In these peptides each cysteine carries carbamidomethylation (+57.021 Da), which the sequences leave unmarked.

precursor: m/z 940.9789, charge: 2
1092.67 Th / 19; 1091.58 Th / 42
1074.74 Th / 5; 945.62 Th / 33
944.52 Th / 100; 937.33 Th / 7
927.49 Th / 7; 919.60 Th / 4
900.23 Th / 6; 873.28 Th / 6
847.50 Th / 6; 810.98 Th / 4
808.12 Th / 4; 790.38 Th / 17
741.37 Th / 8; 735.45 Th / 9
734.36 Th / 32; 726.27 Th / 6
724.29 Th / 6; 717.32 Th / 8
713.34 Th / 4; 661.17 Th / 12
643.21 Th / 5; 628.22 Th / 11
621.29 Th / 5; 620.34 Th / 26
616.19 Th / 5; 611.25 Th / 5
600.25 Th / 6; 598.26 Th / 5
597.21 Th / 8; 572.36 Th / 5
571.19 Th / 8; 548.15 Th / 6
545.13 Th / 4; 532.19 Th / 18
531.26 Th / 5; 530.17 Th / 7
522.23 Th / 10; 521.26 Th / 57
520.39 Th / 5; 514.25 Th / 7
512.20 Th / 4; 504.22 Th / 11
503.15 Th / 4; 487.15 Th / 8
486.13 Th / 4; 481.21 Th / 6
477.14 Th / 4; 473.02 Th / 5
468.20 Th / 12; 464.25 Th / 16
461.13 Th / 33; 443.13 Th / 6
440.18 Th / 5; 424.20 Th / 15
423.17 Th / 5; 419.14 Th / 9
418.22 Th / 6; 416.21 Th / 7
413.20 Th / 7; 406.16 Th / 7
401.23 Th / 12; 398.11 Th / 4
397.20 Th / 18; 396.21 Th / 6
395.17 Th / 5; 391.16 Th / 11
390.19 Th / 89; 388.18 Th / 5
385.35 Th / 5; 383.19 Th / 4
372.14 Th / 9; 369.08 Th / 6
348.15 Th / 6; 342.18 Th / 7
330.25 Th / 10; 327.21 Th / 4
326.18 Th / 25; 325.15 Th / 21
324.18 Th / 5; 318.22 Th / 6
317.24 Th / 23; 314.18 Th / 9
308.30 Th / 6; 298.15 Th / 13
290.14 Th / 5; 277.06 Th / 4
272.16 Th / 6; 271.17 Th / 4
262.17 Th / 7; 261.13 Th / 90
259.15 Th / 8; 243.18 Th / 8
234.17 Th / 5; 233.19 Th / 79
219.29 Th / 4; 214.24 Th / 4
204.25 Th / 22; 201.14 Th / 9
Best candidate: M[Oxidation]LEAAEEFPINVGFLGK
Probability: 0.99
Chemical formula: C86H133N19O26S
Intensity explained: 63%
Protein: Urease subunit alpha (ureC, P77837)
Location: 183-199
Protein's organism: Bacillus subtilis
Measured neutral mass: 1879.943 Da
Order not shown by the fragments: M1-L2, L15-K17
Explained peaks: a2 = 233.19; b2-H2O = 243.18; b2 = 261.13; y3 = 317.24; b3-H2O = 372.14; b3 = 390.19; b3 iso1 = 391.16; y8++ = 424.20; b4-H2O = 443.13; b4 = 461.13; y4 = 464.25; a5 or y5-NH3 = 504.22; b5-H2O = 514.25; y5 = 521.26; y5 iso1 = 522.23; b5 = 532.19; y6 = 620.34; y6 iso1 = 621.29; b6-H2O = 643.21; b6 = 661.17; y7-NH3 = 717.32; y7 = 734.36; y7 iso1 = 735.45; b7 = 790.38; y8 = 847.50; y9-NH3 = 927.49; b8 = 937.33; y9 = 944.52; y9 iso1 = 945.62; y10 = 1091.58; y10 iso1 = 1092.67

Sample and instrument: Sample origin: Bacillus subtilis subsp. subtilis NCIB 3610 = ATCC 6051 = DSM 10. Sample details: strain: NCIB 3610; material: pellicle biofilm cells; time: 32 h. Digestion protease: trypsin. The technique used to fragment the peptides was HCD. The fragment scans are low resolution (about ±0.5 m/z).